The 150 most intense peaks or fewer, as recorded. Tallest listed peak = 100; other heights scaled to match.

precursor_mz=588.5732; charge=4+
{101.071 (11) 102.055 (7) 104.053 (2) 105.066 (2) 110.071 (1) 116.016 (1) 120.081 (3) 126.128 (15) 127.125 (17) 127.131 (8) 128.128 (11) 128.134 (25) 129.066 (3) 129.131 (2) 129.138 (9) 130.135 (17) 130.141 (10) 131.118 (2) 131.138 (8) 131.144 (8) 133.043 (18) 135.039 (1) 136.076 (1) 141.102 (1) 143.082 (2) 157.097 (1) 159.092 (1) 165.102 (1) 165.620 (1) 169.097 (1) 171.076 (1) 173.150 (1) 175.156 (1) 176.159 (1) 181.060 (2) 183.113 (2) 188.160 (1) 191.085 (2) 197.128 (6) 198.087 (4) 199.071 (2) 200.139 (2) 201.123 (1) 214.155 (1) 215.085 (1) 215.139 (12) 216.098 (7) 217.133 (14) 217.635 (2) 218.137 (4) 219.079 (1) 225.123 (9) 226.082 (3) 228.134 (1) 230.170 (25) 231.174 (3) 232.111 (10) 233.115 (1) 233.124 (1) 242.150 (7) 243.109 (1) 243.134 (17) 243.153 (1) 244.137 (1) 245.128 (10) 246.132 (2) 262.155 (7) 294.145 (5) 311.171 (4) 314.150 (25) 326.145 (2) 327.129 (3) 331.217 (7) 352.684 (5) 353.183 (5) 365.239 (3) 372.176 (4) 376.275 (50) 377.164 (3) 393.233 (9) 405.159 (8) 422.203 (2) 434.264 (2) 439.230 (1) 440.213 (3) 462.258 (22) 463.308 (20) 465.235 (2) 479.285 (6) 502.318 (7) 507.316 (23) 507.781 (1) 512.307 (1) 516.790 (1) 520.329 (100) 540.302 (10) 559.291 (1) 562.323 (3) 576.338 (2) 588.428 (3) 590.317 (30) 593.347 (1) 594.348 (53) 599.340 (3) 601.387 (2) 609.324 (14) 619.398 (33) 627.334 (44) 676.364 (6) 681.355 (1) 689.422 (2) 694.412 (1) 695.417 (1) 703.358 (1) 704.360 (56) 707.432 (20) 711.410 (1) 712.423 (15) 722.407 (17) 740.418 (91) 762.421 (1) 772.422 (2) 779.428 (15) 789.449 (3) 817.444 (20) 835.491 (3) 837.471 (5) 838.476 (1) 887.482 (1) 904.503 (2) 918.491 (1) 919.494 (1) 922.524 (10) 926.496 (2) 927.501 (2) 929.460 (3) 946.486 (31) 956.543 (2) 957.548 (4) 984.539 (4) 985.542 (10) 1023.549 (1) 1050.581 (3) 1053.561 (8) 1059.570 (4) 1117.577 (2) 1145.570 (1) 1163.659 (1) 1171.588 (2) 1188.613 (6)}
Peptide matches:
1. [TMT6plex]-TMQNLEIELQSQLSMK[TMT6plex] (99%)
Chemical formula: C95[13C]8H177N23[15N]2O32S2; Monoisotopic mass: 2350.2642 Da; Error: -0.2 ppm; Intensity explained: 44%; Protein: Keratin, type I cytoskeletal 14 (KRT14, P02533); Location: 337-352; Organism: Homo sapiens; Residues the ladder does not order: none
Labelled peaks: 376.28 [y1]; 507.32 [y2]; 594.35 [y3]; 707.43 [y4]; 835.49 [y5]; 922.52 [y6]; 1050.58 [y7]; 1163.66 [y8]; 331.22 [b1]; 462.26 [b2]; 590.32 [b3]; 704.36 [b4]; 817.44 [b5]; 946.49 [b6]; 1059.57 [b7]; 1188.61 [b8]; 576.34 [y3-H2O]; 689.42 [y4-H2O]; 516.79 [y7-H2O++]; 929.46 [b6-NH3]; 1171.59 [b8-NH3]; 434.26 [a2]; 562.32 [a3]; 676.36 [a4]; 789.45 [a5]; 918.49 [a6]; 372.18 [int(EIE)]; 101.07 [imm(Q)]; 102.06 [imm(E)]; 104.05 [imm(M)]; 230.17 [tag ion]; 126.13 [reporter]; 127.13 [reporter]; 127.13 [reporter]; 128.13 [reporter]; 128.13 [reporter]; 129.13 [reporter]; 129.14 [reporter]; 130.14 [reporter]; 130.14 [reporter]; 131.14 [reporter]; 131.14 [reporter]; 231.17 [tag ion M+1]; 919.49 [a6 M+1]

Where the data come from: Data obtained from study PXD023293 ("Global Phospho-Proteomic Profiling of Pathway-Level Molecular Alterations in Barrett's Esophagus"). Organism(s): Homo sapiens. Peptides were produced with trypsin as the protease. Data acquired on Q Exactive HF-X. Multiply charged fragments may be listed at their singly charged m/z, since the data were charge-deconvoluted.